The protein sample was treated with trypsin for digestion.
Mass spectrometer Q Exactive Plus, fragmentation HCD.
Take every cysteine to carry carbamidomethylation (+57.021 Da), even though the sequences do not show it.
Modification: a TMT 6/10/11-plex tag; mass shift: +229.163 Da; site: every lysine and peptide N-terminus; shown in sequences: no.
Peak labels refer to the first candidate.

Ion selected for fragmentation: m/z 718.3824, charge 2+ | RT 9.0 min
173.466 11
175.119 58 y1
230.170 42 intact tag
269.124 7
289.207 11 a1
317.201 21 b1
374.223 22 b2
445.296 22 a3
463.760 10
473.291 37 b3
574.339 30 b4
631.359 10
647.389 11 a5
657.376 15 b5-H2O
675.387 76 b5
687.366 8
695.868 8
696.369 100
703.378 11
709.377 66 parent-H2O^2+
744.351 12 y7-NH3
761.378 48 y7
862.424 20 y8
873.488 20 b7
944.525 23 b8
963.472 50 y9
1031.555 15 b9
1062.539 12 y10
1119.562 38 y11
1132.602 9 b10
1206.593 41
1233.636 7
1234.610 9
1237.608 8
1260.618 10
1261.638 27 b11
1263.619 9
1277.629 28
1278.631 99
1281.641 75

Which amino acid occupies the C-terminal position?
It is arginine (R).

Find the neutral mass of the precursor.
Mass (neutral) 1434.750 Da, computed as (m/z − 1.00728) × 2.

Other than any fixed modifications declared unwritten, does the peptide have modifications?
Modifications to report: none.

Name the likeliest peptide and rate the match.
{"SGVTTPTASTER": "very strong"}

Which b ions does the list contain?
b1, b2, b3, b4, b5, b7, b8, b9, b10 and b11.

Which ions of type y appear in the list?
y1, y7, y8, y9, y10 and y11.